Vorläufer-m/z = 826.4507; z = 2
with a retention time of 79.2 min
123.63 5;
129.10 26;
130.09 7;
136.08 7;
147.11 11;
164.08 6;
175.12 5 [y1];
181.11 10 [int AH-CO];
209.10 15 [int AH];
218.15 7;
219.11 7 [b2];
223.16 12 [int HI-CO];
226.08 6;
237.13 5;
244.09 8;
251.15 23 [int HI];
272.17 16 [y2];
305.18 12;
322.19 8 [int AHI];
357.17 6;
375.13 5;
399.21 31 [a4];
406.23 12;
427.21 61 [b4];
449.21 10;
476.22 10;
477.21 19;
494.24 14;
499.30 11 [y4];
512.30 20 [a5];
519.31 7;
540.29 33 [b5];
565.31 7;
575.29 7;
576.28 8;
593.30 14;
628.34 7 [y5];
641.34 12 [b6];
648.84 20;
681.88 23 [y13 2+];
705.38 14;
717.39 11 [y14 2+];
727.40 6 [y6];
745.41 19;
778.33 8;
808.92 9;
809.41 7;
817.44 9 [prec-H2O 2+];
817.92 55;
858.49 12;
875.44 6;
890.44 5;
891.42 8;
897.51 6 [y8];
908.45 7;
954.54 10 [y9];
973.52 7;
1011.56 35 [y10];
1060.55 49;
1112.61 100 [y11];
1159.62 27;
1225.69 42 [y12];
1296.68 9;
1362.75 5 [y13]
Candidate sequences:
#1 AFAHITGGGLVENIPR - almost certain, 99%
Modifications: none | Chemical formula: C74H118N22O21 | Theoretical neutral mass: 1650.8842 Da | Share of listed intensity explained: 52% | Taxon: Nematostella vectensis
Likely also present: QDLHVSDLPELTSAK/2 at m/z 826.93, with y1 147.11, y2 218.15, b2 244.09, y3 305.18, b3 357.17, y4 406.23, b4 494.24, y5 519.31, b5 593.30, y7 745.41, y8 858.49, b8 908.45, y9 973.52, y10 1060.55, y11 1159.62, y12 1296.68

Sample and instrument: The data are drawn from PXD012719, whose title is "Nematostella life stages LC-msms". Sample origin: Nematostella vectensis. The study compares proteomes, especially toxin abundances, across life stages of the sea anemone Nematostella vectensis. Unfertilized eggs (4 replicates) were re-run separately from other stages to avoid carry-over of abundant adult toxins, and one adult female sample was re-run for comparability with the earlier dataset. The proteins had been digested by trypsin. Fragmentation by HCD; spectra measured on Q Exactive.